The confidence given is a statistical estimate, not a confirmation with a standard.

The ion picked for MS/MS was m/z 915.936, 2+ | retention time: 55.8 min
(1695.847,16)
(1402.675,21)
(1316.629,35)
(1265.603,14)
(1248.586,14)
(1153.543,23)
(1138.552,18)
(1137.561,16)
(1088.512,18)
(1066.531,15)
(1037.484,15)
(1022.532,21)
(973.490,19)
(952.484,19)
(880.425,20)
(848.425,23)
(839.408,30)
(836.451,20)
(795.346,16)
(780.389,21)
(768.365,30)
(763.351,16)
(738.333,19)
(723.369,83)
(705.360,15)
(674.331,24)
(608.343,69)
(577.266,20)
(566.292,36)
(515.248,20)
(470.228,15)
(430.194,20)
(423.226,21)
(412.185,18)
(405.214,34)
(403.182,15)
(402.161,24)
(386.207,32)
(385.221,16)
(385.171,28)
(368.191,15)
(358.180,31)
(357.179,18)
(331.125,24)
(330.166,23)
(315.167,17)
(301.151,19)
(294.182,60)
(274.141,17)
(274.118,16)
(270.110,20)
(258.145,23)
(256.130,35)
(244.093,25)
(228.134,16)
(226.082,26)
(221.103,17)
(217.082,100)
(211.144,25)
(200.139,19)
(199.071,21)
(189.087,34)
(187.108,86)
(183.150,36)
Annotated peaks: {"y4": 566.292, "y5": 768.365, "y6": 839.408, "y7": 952.484, "y8": 1066.531, "y9": 1153.543, "y10": 1316.629, "y14(2+)": 880.425, "b4": 402.161, "b5": 515.248, "b11": 1265.603, "y2-NH3": 258.145, "y3-H2O": 385.221, "y3-NH3": 386.207, "b3-H2O": 270.110, "internal-SNL": 315.167, "internal-SEN": 331.125, "internal-ENI": 357.179}
Proposed sequence: ASENIYSNLAW(+15.99)YQQK [0.90]
Formula: C82H119N21O27
Calculated monoisotopic mass: 1829.8584 Da
Matched intensity: 25%

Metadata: The digesting enzyme was trypsin. Instrument = Q Exactive; fragmentation = HCD.